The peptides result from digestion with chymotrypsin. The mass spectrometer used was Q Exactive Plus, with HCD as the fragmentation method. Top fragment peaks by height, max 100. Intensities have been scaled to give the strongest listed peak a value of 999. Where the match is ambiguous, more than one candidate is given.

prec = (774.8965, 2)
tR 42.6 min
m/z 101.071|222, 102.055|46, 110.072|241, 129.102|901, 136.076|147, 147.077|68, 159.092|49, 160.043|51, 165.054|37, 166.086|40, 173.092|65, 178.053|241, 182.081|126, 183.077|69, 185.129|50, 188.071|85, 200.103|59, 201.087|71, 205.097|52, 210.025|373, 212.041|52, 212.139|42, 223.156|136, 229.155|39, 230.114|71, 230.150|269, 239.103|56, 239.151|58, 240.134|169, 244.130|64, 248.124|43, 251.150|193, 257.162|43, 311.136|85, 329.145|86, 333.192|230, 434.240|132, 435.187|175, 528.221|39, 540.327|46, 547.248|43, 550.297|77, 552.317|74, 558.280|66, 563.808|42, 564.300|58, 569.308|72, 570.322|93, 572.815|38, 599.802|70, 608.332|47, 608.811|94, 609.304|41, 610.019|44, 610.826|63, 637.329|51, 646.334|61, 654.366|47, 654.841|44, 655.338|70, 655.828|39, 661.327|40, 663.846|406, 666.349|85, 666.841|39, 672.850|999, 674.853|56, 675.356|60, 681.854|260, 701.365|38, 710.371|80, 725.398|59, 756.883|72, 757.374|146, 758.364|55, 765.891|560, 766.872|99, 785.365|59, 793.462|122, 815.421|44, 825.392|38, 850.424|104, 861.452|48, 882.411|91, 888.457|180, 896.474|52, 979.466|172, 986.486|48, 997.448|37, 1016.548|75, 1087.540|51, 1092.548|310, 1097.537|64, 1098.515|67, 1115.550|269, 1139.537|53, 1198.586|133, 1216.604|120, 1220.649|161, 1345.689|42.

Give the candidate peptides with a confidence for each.
EAQKLERMETKW
Probability: 0.99

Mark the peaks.
672.850 b(11) 2+, 765.891 p-H2O 2+, 663.846 b(11)-H2O 2+, 1092.548 y(8), 1115.550 b(9), 230.150 internal-TK, 333.192 y(2), 101.071 imm(Q), 979.466 y(7), 1220.649 y(9), 1198.586 b(10)-H2O, 434.240 y(3), 1216.604 b(10), 850.424 y(6), 570.322 b(5), 329.145 b(3), 311.136 b(3)-H2O, 666.349 y(10)-NH3 2+, 710.371 y(11) 2+, 552.317 b(5)-H2O, 201.087 b(2), 599.802 b(10)-H2O 2+, 183.077 b(2)-H2O, 1098.515 b(9)-NH3, 558.280 b(9) 2+, 173.092 a(2), 1097.537 b(9)-H2O, 610.826 y(9) 2+, 675.356 y(10) 2+ iso1, 200.103 internal-AQ, 674.853 y(10) 2+, 205.097 y(1), 159.092 imm(W), 102.055 a(1), 257.162 internal-QK, 212.139 internal-TK-H2O, 701.365 y(11)-H2O 2+

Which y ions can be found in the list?
y1, y2, y3, y6, y7, y8, y9, y10 and y11.

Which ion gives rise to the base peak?
Assignment for m/z 672.850: b(11) 2+, i.e. the first 11 residues (EAQKLERMETK), charge 2+.